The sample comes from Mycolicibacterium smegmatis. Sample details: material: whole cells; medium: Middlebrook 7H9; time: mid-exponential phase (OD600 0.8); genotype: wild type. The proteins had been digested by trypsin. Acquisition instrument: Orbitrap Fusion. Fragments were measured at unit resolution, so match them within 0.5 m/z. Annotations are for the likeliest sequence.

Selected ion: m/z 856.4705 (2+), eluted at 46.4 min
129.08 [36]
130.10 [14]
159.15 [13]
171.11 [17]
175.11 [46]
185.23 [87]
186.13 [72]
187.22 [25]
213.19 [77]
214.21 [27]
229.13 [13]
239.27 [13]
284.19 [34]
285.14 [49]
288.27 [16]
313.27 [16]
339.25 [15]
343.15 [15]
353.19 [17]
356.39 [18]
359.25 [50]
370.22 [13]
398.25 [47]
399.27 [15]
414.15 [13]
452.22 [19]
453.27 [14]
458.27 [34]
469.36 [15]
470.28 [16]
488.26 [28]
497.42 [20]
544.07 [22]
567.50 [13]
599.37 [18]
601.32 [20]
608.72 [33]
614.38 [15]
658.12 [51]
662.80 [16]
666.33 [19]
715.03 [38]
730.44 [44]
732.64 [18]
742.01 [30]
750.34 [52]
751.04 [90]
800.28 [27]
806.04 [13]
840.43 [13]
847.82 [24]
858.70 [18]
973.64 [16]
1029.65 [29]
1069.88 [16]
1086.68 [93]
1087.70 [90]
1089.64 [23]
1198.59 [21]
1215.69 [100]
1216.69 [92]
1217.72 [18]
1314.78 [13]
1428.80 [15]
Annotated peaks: y1 175.11, y2 288.27, y3 359.25, y4 488.26, y5 601.32, y6 730.44, y9 1029.65, y10 1086.68, y10(2+) 544.07, y11 1215.69, y11(2+) 608.72, y12 1314.78, y12(2+) 658.12, y13 1428.80, y13(2+) 715.03, y14(2+) 750.34, b2 213.19, b3 284.19, b4 398.25, b5 497.42, y4-H2O 470.28, y7-H2O 840.43, y11-NH3 1198.59, y11-H2O(2+) 599.37, b7-NH3 666.33, a2 185.23, a4 370.22, a5 469.36, parent-H2O(2+) 847.82, b4 isotope 399.27, y11 isotope 1216.69
Ranking:
1. LVANVEGGNKELEALR, firm, 99%
Modifications: none | Calculated monoisotopic mass: 1710.9264 Da | Protein: Ketol-acid reductoisomerase (NADP(+)) (ilvC, A0QUX8) | Protein's organism: Mycolicibacterium smegmatis | Neutral mass: 1710.926 Da | Stretches of unproven order: L1-V2, G8-K10